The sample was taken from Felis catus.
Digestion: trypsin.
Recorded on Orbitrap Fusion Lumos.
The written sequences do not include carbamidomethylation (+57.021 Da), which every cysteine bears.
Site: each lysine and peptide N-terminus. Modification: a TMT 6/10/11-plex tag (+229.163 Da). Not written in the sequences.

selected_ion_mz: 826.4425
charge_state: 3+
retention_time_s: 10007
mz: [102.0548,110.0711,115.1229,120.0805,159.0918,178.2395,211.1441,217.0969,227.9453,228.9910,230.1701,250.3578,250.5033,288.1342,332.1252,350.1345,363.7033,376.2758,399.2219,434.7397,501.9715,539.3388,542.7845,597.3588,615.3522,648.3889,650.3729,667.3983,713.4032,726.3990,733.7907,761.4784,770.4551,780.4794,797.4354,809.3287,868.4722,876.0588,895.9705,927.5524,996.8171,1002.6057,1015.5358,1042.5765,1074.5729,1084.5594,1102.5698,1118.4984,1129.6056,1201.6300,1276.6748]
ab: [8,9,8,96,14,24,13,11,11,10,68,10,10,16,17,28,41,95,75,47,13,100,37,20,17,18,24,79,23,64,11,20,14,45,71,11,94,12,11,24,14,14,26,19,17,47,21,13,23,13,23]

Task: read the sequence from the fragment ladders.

For the precursor at m/z 826.4425 in charge state 3+, the neutral mass is 2476.306 Da.

y series | from C-terminus | start H2O + H+ (19.018):
y1 376.2758: +357.2580 = K(+229.16)
y2 539.3388: +163.0630 = Y
y3 667.3983: +128.0595 = Q
y4 780.4794: +113.0811 = L/I
y5 927.5524: +147.0730 = F
y6 1042.5765: +115.0241 = D
y7 1129.6056: +87.0291 = S
y8 1276.6748: +147.0692 = F
What is left from the last y ion to MH+: 1200.64 = unidentified residues

b series, N-terminal end first, starting from the mass of a proton (1.007):
b(n) 597.3588: +596.3515 = unidentified residues
b(n) 726.3990: +129.0402 = E
b(n) 797.4354: +71.0364 = A
b(n) 868.4722: +71.0368 = A
b(n) 1015.5358: +147.0636 = F
b(n) 1102.5698: +87.0340 = S
b(n) 1201.6300: +99.0602 = V

Partial sequence: [gap 596.3515]EAAFSVFSDFLQYK. L = Leu or Ile.

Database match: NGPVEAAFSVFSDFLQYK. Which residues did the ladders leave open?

- [TMT6plex]-NGPV: calculated 596.349, observed 596.3515
The whole peptide comes to 2476.304 Da, against 2476.306 measured.

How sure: confident
Ions assigned:
- y1, 376.28
- y2, 539.34
- y3, 667.40
- y4, 780.48
- y5, 927.55
- y6, 1042.58
- y7, 1129.61
- y8, 1276.67
- b4, 597.36
- b5, 726.40
- b6, 797.44
- b7, 868.47
- b8, 1015.54
- b9, 1102.57
- b10, 1201.63
- y3-NH3, 650.37
- b9-H2O, 1084.56
- a9, 1074.57
- internal FSD-H2O, 332.13
- internal FSD, 350.13
- imm. E, 102.05
- imm. F, 120.08
- tag ion, 230.17